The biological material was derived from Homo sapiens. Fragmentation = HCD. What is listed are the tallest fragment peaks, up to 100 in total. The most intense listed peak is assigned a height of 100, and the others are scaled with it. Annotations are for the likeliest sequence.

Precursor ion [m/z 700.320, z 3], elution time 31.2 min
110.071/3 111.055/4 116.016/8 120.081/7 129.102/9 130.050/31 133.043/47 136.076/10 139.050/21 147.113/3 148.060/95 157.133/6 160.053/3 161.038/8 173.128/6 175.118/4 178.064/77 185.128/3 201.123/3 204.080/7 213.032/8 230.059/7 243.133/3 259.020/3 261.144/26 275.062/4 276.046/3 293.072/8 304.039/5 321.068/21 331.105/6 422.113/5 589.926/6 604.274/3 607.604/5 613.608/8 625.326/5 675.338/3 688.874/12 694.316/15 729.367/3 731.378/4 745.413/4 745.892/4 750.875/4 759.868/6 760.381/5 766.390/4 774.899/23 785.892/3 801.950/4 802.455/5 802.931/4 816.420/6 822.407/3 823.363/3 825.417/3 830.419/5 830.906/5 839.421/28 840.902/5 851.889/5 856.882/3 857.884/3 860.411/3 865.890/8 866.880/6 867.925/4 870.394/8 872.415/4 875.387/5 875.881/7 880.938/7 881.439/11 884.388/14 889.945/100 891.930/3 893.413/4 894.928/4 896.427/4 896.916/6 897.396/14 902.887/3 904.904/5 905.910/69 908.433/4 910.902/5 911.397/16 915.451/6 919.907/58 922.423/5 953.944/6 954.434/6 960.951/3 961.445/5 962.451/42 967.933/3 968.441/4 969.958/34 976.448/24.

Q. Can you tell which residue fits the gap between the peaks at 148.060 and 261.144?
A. The spacing comes out at 113.084. That corresponds to leucine or isoleucine (L/I), residue mass 113.084.

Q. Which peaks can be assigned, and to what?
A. 120.081: imm F, 130.050: y1-H2O, 133.043: a1, 148.060: y1, 157.133: internal AL-CO, 173.128: internal SL-CO, 185.128: internal AL, 201.123: internal SL, 243.133: y2-H2O, 261.144: y2, 293.072: a2, 321.068: b2, 422.113: b3, 694.316: parent-H2O+++, 731.378: y12++, 766.390: y13-NH3++, 774.899: y13++, 823.363: y7, 830.419: y14-H2O++, 830.906: y14-NH3++, 839.421: y14++, 875.387: b14-H2O++, 875.881: b14-NH3++, 880.938: y15-H2O++, 881.439: y15-NH3++, 884.388: b14++, 889.945: y15++, 910.902: b15-H2O++, 911.397: b15-NH3++, 919.907: b15++, 960.951: y16-H2O++, 961.445: y8-H2O, 967.933: b16-NH3++, 968.441: b16-NH3++ isotope, 969.958: y16++, 976.448: b16++

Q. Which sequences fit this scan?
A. C[Carbamidomethyl]C[Carbamidomethyl]TESLVNRRPC[Carbamidomethyl]FSALE
Probability correct: 0.99

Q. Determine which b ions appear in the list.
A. b2, b3, b14, b15 and b16.

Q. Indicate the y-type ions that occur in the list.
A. y1, y2, y7, y12, y13, y14, y15 and y16.

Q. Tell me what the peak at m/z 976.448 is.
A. What appears at m/z 976.448 is b16++, namely the first 16 residues (CCTESLVNRRPCFSAL), charge 2+.

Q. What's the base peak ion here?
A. The peak at m/z 889.945 comes from y15++, that is, the last 15 residues (TESLVNRRPCFSALE), charge 2+.